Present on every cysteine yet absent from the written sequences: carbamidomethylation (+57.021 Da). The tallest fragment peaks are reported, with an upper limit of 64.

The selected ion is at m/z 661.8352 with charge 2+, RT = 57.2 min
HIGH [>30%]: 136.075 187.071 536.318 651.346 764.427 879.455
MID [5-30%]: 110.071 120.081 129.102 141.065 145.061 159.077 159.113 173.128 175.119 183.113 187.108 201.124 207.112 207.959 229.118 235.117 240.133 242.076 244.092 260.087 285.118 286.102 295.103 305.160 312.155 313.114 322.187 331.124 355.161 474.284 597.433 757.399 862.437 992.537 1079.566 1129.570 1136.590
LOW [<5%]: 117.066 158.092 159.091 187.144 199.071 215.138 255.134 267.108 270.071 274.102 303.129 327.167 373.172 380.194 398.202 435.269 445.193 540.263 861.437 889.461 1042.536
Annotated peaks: 175.119: y1; 322.187: y2; 435.269: y3; 536.318: y4; 651.346: y5; 764.427: y6; 879.455: y7; 992.537: y8; 1079.566: y9; 1136.590: y10; 187.071: b2; 244.092: b3; 331.124: b4; 158.092: y1-NH3; 305.160: y2-NH3; 861.437: y7-H2O; 313.114: b4-H2O; 159.077: a2; 303.129: a4; 117.066: internal GS-CO; 145.061: internal GS; 173.128: internal SI-CO; 183.113: internal SI-H2O; 187.144: internal TL-CO; 201.124: internal SI; 215.138: internal TL; 229.118: internal ID; 242.076: internal DGS-H2O; 260.087: internal DGS; 373.172: internal DGSI; 445.193: internal DLDT; 120.081: imm(F)
Proposed sequence: ADGSIDLDTLFR
ID confidence: 0.99
Modifications: none; Chemical formula: C57H91N15O21; Share of listed intensity explained: 67%; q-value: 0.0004; Specificity: one end was not made by the enzyme; Residues the ladder does not order: A1-D2

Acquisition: Protease: trypsin. Which instrument and fragmentation? Q Exactive and HCD.